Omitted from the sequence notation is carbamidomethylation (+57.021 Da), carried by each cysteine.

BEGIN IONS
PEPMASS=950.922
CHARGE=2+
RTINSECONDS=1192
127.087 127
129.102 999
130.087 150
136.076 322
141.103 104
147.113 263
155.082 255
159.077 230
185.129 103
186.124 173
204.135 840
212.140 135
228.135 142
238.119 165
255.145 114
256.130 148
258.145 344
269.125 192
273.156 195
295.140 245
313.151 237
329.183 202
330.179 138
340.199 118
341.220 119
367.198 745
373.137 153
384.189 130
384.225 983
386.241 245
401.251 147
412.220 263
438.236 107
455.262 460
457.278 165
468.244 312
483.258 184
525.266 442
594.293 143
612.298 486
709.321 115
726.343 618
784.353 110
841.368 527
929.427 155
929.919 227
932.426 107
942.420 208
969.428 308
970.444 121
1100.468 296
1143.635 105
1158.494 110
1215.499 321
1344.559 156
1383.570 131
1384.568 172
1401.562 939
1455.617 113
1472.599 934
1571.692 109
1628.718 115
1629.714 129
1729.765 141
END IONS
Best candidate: (+43.01)-KTGVAGEDMQDNSGTYGK
Confidence in the match: 0.99
Alternative assignments: none in contention
Formula: C76H121N23O32S
Calculated monoisotopic mass: 1899.8269 Da
Source protein: Protein kinase C delta type (PRKCD, Q05655)
Residues: 319-336
Neutral mass: 1899.829 Da
Stretches of unproven order: K1-T2
Ion assignments:
129.102	y1-H2O
130.087	y1-NH3
136.076	Y immonium
147.113	y1
159.077	int(TG)
186.124	y2-H2O
204.135	y2
228.135	int(GVA)
255.145	b2-H2O
256.130	b2-NH3
258.145	int(TGV)
273.156	b2
313.151	b3-NH3
329.183	int(TGVA)
330.179	b3
367.198	y3
373.137	int(AGED)
412.220	b4-NH3
468.244	y4
483.258	b5-NH3
525.266	y5
594.293	y6-H2O
612.298	y6
709.321	y7-NH3
726.343	y7
784.353	b8-NH3
841.368	y8
932.426	b9
942.420	parent-NH3++
969.428	y9
1100.468	y10
1215.499	y11
1344.559	y12
1383.570	y13-H2O
1384.568	y13-H2O isotope
1401.562	y13
1472.599	y14

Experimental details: Organism: Homo sapiens. Sample details: clinical group: histologically normal; time: adult; material: monocytes; extract: basic reversed-phase peptide fractionation; method: basic reversed-phase fractionation, LTQ Orbitrap Elite; fraction: 08. Cleaved with trypsin. Dissociation method: HCD.